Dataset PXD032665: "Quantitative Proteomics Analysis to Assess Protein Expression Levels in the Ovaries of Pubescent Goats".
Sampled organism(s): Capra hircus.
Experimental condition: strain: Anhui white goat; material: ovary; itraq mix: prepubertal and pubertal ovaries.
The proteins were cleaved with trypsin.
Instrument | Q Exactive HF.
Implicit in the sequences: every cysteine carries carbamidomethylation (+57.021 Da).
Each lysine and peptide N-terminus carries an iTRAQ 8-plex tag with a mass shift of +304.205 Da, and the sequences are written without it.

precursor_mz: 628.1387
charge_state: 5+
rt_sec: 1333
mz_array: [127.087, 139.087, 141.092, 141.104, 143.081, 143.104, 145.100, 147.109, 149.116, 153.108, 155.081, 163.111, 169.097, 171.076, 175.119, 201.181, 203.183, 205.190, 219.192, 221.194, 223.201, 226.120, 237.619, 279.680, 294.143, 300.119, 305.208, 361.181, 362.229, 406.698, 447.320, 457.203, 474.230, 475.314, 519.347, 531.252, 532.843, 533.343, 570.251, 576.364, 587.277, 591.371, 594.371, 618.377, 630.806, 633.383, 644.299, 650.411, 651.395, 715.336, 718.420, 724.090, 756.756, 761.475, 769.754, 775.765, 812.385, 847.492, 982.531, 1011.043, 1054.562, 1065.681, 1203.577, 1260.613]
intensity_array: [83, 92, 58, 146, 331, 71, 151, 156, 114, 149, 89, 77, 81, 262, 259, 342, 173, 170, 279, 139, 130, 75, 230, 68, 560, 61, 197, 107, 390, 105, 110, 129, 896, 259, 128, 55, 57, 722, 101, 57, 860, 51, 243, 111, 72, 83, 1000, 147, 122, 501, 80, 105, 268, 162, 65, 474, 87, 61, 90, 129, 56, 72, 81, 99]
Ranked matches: {"GITGKP(ox)GP(ox)KGNSGGDGPAGP(ox)P(ox)GER": "70%"}
Peak annotations: internal GP-28 at 127.087, internal P(ox)G-28 at 143.081, internal GP at 155.081, internal PA at 169.097, internal P(ox)G at 171.076, y1 at 175.119, internal GPA at 226.120, y4(2+) at 237.619, y5(2+) at 294.143, internal P(ox)GE at 300.119, y3 at 361.181, b1 at 362.229, y8(2+) at 406.698, a2 at 447.320, y4-17 at 457.203, y4 at 474.230, b2 at 475.314, b5(2+) at 533.343, y5-17 at 570.251, b3 at 576.364, y5 at 587.277, internal TGK at 591.371, b9(3+) at 594.371, b7(2+) at 618.377, b4 at 633.383, y6 at 644.299, b11(3+) at 651.395, y7 at 715.336, b14(3+) at 718.420, b15(3+) at 756.756, b16(3+) at 775.765, y8 at 812.385, b5 at 1065.681